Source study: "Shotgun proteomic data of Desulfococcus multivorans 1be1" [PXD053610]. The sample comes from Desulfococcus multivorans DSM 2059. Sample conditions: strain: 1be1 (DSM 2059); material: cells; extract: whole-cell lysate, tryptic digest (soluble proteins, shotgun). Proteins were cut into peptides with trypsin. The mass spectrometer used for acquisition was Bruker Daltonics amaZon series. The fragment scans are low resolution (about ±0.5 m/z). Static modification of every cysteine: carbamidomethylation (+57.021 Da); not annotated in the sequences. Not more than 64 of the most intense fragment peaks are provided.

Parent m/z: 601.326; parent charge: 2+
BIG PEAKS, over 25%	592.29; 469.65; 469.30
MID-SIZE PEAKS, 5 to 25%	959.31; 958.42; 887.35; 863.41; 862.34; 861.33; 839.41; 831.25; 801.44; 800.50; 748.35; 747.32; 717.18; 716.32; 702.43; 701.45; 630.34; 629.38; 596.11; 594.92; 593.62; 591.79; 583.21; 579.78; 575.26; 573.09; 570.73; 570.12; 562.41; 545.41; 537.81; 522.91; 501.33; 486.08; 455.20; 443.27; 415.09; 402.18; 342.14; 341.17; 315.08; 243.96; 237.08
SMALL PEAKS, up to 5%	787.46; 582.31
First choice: TYHVVFNPPK - 99%
Theoretical neutral mass: 1200.6291 Da; Share of listed intensity explained: 45%; Cleavages seen: 6 of 9; Source protein: Adenylate kinase (adk, S7TWF4); Protein's organism: Desulfococcus multivorans; Order taken from the database: T1-Y2, V5-F6, P9-K10
Peak labels:
- 237.08: a2+
- 243.96: y2+
- 341.17: y3+
- 402.18: b3+
- 455.20: y4+
- 469.30: y8++
- 501.33: b4+
- 582.31: b5-H2O+
- 592.29: parent-H2O++
- 701.45: y6+
- 747.32: b6+
- 800.50: y7+
- 861.33: b7+
- 958.42: b8+
- 959.31: b8+ M+1